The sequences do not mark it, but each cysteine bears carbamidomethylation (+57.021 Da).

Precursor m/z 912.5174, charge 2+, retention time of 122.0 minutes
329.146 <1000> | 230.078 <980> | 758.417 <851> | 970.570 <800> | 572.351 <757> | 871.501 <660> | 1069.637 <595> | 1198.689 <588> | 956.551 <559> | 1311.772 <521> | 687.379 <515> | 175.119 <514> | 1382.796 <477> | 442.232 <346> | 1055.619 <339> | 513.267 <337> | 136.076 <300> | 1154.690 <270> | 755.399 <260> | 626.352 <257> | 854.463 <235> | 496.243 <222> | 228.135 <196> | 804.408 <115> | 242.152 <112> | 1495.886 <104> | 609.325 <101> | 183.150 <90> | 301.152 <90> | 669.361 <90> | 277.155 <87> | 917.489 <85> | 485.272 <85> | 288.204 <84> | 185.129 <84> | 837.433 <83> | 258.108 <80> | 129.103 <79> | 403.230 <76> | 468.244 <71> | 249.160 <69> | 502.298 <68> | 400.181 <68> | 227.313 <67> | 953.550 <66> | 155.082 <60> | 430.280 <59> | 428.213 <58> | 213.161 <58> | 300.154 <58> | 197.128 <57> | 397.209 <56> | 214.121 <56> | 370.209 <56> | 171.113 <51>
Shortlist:
1) DNVLALEVVLADGQVIR (prob. 0.99)
Elemental formula: C80H138N22O26 | Intensity explained: 79% | Protein: D-lactate dehydrogenase (cytochrome) (Pden_2187, A1B435) | Position in protein: 160-176 | Protein's organism: Paracoccus denitrificans | Precursor neutral mass: 1823.020 Da
Annotation: 329.146: b3, 230.078: b2, 758.417: y7, 970.570: y9, 572.351: y5, 871.501: y8, 1069.637: y10, 1198.689: y11, 1311.772: y12, 687.379: y6, 175.119: y1, 1382.796: y13, 442.232: b4, 513.267: b5, 755.399: b7, 626.352: b6, 854.463: b8, 496.243: b5-17, 228.135: internal-QV, 1495.886: y14, 609.325: b6-17, 301.152: a3, 485.272: a5, 288.204: y2, 185.129: internal-LA, 837.433: b8-17, 400.181: internal-DGQV, 953.550: y9-17, 213.161: internal-VL, 300.154: internal-LAD, 214.121: internal-NV

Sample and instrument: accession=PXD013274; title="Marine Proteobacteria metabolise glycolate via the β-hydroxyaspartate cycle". The sample was obtained from Paracoccus denitrificans PD1222. Experimental condition: strain: PD1222; material: cells; time: mid-exponential phase; extract: SDS lysate, tryptic peptides (SP3). Proteolysis: trypsin. Run on Q Exactive.